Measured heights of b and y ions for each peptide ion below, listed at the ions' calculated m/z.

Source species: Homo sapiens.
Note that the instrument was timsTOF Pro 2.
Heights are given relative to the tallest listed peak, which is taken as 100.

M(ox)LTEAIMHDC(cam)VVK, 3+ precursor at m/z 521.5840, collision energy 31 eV
246.181,42 [y2];
362.174,59 [b3];
379.187,16 [y6++];
444.707,46 [y7++];
501.249,71 [y8++];
505.280,38 [y4];
536.768,100 [y9++];
562.254,57 [b5];
601.289,85 [y10++];
620.307,86 [y5];
651.813,71 [y11++];
675.338,74 [b6];
708.355,51 [y12++];
757.366,98 [y6];
888.407,95 [y7];
943.438,35 [b8];
1001.491,65 [y8];
1058.464,22 [b9];
1072.528,31 [y9];
1201.570,46 [y10]

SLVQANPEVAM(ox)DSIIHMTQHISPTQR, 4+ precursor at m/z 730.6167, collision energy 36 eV
300.192,89 [b3];
419.730,53 [y7++];
428.250,50 [b4];
483.759,56 [y8++];
499.287,100 [b5];
501.278,32 [y4];
534.283,65 [y9++];
588.310,86 [y5];
599.804,44 [y10++];
613.330,65 [b6];
668.333,60 [y11++];
701.394,84 [y6];
724.875,5 [y12++];
781.417,32 [y13++];
824.933,52 [y14++];
838.453,41 [y7];
839.426,35 [b8];
861.430,28 [b16++];
882.447,87 [y15++];
938.494,22 [b9];
955.964,34 [y16++];
966.512,43 [y8];
977.474,38 [b18++];
991.483,36 [y17++];
1009.531,35 [b10];
1041.017,72 [y18++];
1041.503,27 [b19++];
1067.559,58 [y9];
1105.538,44 [y19++];
1154.065,51 [y20++];
1156.567,53 [b11];
1198.600,31 [y10];
1211.086,57 [y21++];
1335.659,32 [y11];
1448.743,15 [y12];
1648.859,23 [y14]

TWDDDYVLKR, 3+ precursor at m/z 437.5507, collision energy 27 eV
288.134,52 [b2];
303.214,54 [y2];
416.298,55 [y3];
512.259,100 [y8++];
515.366,46 [y4];
518.188,55 [b4];
678.430,47 [y5];
793.457,23 [y6];
908.484,43 [y7]

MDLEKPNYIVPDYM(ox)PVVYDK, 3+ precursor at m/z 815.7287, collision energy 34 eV
489.201,53 [b4];
496.231,38 [b8++];
524.271,54 [y4];
552.773,57 [b9++];
602.308,100 [b10++];
617.296,30 [b5];
621.789,85 [y10++];
671.323,68 [y11++];
714.349,34 [b6];
720.393,79 [y6];
809.397,53 [y13++];
867.428,50 [y7];
991.455,35 [b8];
1030.491,29 [y8];
1104.539,43 [b9];
1203.608,54 [b10];
1242.571,32 [y10]

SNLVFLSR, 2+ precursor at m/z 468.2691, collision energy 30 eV
315.166,43 [b3];
375.235,100 [y3];
414.235,78 [b4];
522.303,79 [y4];
621.372,62 [y5];
734.456,75 [y6];
848.499,23 [y7]

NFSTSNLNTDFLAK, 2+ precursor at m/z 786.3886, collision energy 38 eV
262.119,84 [b2];
450.198,85 [b4];
808.420,35 [y7];
921.504,100 [y8];
1035.547,36 [y9];
1122.579,22 [y10];
1223.627,38 [y11];
1310.659,22 [y12]

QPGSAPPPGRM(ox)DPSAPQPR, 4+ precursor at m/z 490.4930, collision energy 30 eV
249.145,70 [y4++];
272.172,83 [y2];
283.140,64 [b3];
370.172,57 [b4];
376.706,50 [y7++];
400.230,50 [y3];
441.209,82 [b5];
497.283,100 [y4];
538.262,26 [b6];
655.352,40 [y6];
662.825,79 [y12++];
696.322,44 [b14++];
752.405,28 [y7];
789.389,84 [b9];
795.396,44 [y15++];
844.396,19 [b17++];
867.423,43 [y17++];
1014.467,41 [y9]

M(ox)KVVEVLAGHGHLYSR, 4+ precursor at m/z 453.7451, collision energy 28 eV
375.206,35 [b3];
408.238,30 [b7++];
425.214,66 [y3];
435.222,61 [y7++];
463.733,70 [y8++];
474.274,33 [b4];
499.252,75 [y9++];
538.298,57 [y4];
555.794,73 [y10++];
603.317,70 [b5];
605.328,34 [y11++];
669.849,66 [y12++];
675.357,46 [y5];
702.385,48 [b6];
732.379,100 [y6];
815.470,26 [b7];
926.459,17 [y8];
997.496,28 [y9]

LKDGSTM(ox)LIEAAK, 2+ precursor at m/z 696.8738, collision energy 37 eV
602.314,58 [b6];
749.350,97 [b7];
791.433,100 [y7];
975.518,61 [b9];
1104.561,56 [b10];
1151.561,28 [y11]

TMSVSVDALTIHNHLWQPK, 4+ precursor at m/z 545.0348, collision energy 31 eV
244.166,84 [y2];
461.748,86 [y7++];
530.278,94 [y8++];
558.303,94 [y4];
586.820,100 [y9++];
605.296,53 [b6];
637.344,89 [y10++];
671.388,92 [y5];
693.886,60 [y11++];
720.323,15 [b7];
786.918,79 [y13++];
791.360,60 [b8];
808.446,26 [y6];
836.452,42 [y14++];
879.968,71 [y15++];
1059.548,65 [y8];
1273.680,36 [y10]

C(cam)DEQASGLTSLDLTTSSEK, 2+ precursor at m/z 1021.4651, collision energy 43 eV
276.155,54 [y2];
405.107,100 [b3];
450.219,13 [y4];
533.166,31 [b4];
551.267,43 [y5];
604.203,52 [b5];
652.315,59 [y6];
691.235,42 [b6];
765.399,29 [y7];
861.341,42 [b8];
880.426,46 [y8];
962.388,29 [b9];
993.510,44 [y9];
1049.420,43 [b10];
1080.542,32 [y10];
1181.590,25 [y11];
1351.695,27 [y13];
1438.727,23 [y14]

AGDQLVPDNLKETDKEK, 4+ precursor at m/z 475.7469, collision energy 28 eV
244.093,34 [b3];
276.155,28 [y2];
372.151,40 [b4];
404.250,40 [y3];
439.235,6 [y7++];
485.235,43 [b5];
519.277,23 [y4];
552.798,38 [y9++];
610.312,38 [y10++];
620.325,24 [y5];
658.838,100 [y11++];
708.372,32 [y12++];
749.368,42 [y6];
877.463,27 [y7];
990.547,22 [y8];
1104.589,25 [y9]